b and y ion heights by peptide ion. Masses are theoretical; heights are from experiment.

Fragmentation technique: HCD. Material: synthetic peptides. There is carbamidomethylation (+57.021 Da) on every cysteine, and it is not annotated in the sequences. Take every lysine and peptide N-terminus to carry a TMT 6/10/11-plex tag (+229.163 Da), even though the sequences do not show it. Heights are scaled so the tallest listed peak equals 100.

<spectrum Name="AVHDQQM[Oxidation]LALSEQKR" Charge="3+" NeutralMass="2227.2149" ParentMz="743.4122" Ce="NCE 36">
<mzs>175.119 301.207 326.684 330.721 390.714 400.276 454.743 528.261 537.335 587.361 620.321 652.362 780.420 876.510 908.479 989.594 1060.631 1173.715</mzs>
<intensities>50.0 75.0 12.5 25.0 37.5 75.0 50.0 37.5 25.0 12.5 12.5 100.0 25.0 37.5 12.5 25.0 25.0 12.5</intensities>
<ann>"y1" "b1" "b4++" "y3++" "b5++" "b2" "b6++" "b7++" "b3" "y8++" "b9++" "b4" "b5" "y5" "b6" "y6" "y7" "y8"</ann>
</spectrum>

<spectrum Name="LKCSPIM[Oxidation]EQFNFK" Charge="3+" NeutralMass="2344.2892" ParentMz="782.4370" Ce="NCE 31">
<mzs>343.254 350.760 376.276 430.775 474.291 521.282 522.817 523.344 579.359 594.800 637.387 652.877 699.868 700.512 717.398 781.428 784.456 854.962 860.543 911.983 912.514 947.575 985.518 1002.028 1041.557 1157.712 1188.592 1304.747 1398.729 1433.790</mzs>
<intensities>11.0 6.0 48.0 11.0 55.0 3.0 5.0 53.0 100.0 5.0 86.0 44.0 9.0 6.0 53.0 81.0 99.0 30.0 5.0 22.0 59.0 22.0 11.0 7.0 44.0 22.0 18.0 7.0 6.0 5.0</intensities>
<ann>"b1" "b2++" "y1" "b3++" "b4++" "y6++" "b5++" "y2" "b6++" "y7++" "y3" "b7++" "y9++" "b2" "b8++" "b9++" "y4" "b10++" "b3" "b11++" "y5" "b4" "b12++" "y12++" "y6" "b6" "y7" "b7" "y9" "b8"</ann>
</spectrum>

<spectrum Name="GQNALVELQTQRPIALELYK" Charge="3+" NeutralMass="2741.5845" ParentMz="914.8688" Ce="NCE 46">
<mzs>287.192 376.276 415.250 529.293 539.339 600.330 652.423 713.414 781.466 812.483 894.550 941.525 965.587 1054.609 1175.724 1182.668</mzs>
<intensities>38.0 62.0 35.0 76.0 27.0 100.0 18.0 82.0 13.0 44.0 8.0 43.0 6.0 9.0 7.0 5.0</intensities>
<ann>"b1" "y1" "b2" "b3" "y2" "b4" "y3" "b5" "y4" "b6" "y5" "b7" "y6" "b8" "y8" "b9"</ann>
</spectrum>

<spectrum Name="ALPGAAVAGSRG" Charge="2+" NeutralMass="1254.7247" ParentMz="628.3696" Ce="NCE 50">
<mzs>232.140 301.207 319.172 376.194 414.291 447.231 546.299 568.366 617.337 639.403 688.374 710.440 745.395 842.448 955.532</mzs>
<intensities>4.0 100.0 4.0 5.0 31.0 7.0 3.0 15.0 3.0 21.0 3.0 14.0 5.0 13.0 2.0</intensities>
<ann>"y2" "b1" "y3" "y4" "b2" "y5" "y6" "b4" "y7" "b5" "y8" "b6" "y9" "y10" "y11"</ann>
</spectrum>

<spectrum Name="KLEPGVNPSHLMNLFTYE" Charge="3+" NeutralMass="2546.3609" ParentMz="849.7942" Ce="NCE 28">
<mzs>148.060 311.124 350.760 412.171 415.281 541.852 559.240 598.874 647.400 690.916 759.446 815.988 881.508 938.529 995.071 1068.606 1082.697 1119.130 1196.740</mzs>
<intensities>16.7 100.0 5.6 33.3 83.4 22.2 22.2 66.7 5.6 44.4 83.4 77.8 55.6 66.7 83.4 77.8 5.6 33.3 5.6</intensities>
<ann>"y1" "y2" "b2++" "y3" "b3++" "b6++" "y4" "b7++" "b8++" "b9++" "b10++" "b11++" "b12++" "b13++" "b14++" "b15++" "b6" "b16++" "b7"</ann>
</spectrum>

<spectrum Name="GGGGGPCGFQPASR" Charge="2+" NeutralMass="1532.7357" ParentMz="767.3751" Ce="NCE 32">
<mzs>175.119 262.151 287.192 333.188 344.213 401.235 430.241 458.256 510.240 515.278 558.299 612.330 705.368 762.389 772.361 829.382 922.420 976.451 1019.473 1076.494 1104.509 1133.516 1190.537 1247.559 1272.599 1359.631</mzs>
<intensities>47.0 9.0 22.0 3.0 14.0 12.0 69.0 19.0 2.0 35.0 15.0 2.0 6.0 17.0 25.0 38.0 4.0 45.0 17.0 30.0 100.0 9.0 11.0 17.0 8.0 18.0</intensities>
<ann>"y1" "y2" "b1" "y3" "b2" "b3" "y4" "b4" "y9++" "b5" "y5" "b6" "y6" "y7" "b7" "b8" "y8" "b9" "y9" "y10" "b10" "y11" "y12" "y13" "b12" "b13"</ann>
</spectrum>

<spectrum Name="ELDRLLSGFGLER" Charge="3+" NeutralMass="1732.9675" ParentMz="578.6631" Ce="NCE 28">
<mzs>175.119 304.162 311.171 359.213 372.216 383.198 428.758 472.297 474.267 485.300 528.816 557.327 574.333 587.324 621.336 630.861 659.372 678.357 688.388 715.914 765.389 780.435 878.473 991.557</mzs>
<intensities>100.0 3.0 3.0 14.0 54.0 3.0 6.0 5.0 10.0 10.0 8.0 7.0 65.0 36.0 5.0 7.0 19.0 11.0 7.0 19.0 16.0 49.0 6.0 6.0</intensities>
<ann>"y1" "y2" "y5++" "b1" "b4++" "y7++" "b5++" "b2" "y4" "b6++" "b7++" "b8++" "y10++" "b3" "y5" "b9++" "b10++" "y6" "y12++" "b11++" "y7" "b12++" "y8" "y9"</ann>
</spectrum>

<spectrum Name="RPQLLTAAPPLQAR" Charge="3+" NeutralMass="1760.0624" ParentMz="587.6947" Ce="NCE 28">
<mzs>175.119 193.639 246.156 292.679 306.195 341.206 362.737 376.724 386.271 419.279 469.803 487.299 505.321 540.840 584.352 589.366 637.893 681.404 694.435 724.467 752.441 758.464 793.983 823.478 837.551 924.526 1009.636 1037.610 1080.673</mzs>
<intensities>11.0 1.0 2.0 2.0 2.0 40.0 5.0 3.0 2.0 14.0 17.0 2.0 34.0 100.0 19.0 10.0 2.0 50.0 8.0 1.0 8.0 7.0 4.0 9.0 2.0 8.0 2.0 1.0 8.0</intensities>
<ann>"y1" "b1++" "y2" "y5++" "b3++" "y6++" "b4++" "y7++" "b1" "b5++" "b6++" "y4" "b7++" "b8++" "y5" "b9++" "b10++" "y6" "b11++" "b4" "y7" "b12++" "b13++" "y8" "b5" "y9" "b7" "y10" "b8"</ann>
</spectrum>

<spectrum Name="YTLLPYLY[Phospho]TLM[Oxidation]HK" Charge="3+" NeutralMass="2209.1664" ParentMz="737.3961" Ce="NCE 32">
<mzs>257.171 330.689 376.276 387.231 393.234 437.755 494.281 513.335 559.269 607.365 615.811 660.370 720.449 745.869 773.454 802.411 817.502 874.502 909.477 980.565 1093.650 1117.531 1336.679</mzs>
<intensities>21.0 18.0 40.0 8.0 7.0 14.0 4.0 48.0 7.0 23.0 9.0 19.0 100.0 26.0 7.0 5.0 3.0 7.0 3.0 31.0 10.0 7.0 5.0</intensities>
<ann>"y2++" "y3++" "y1" "y4++" "b1" "y5++" "b2" "y2" "y6++" "b3" "y7++" "y3" "b4" "y9++" "y4" "y10++" "b5" "y5" "y12++" "b6" "b7" "y6" "b8"</ann>
</spectrum>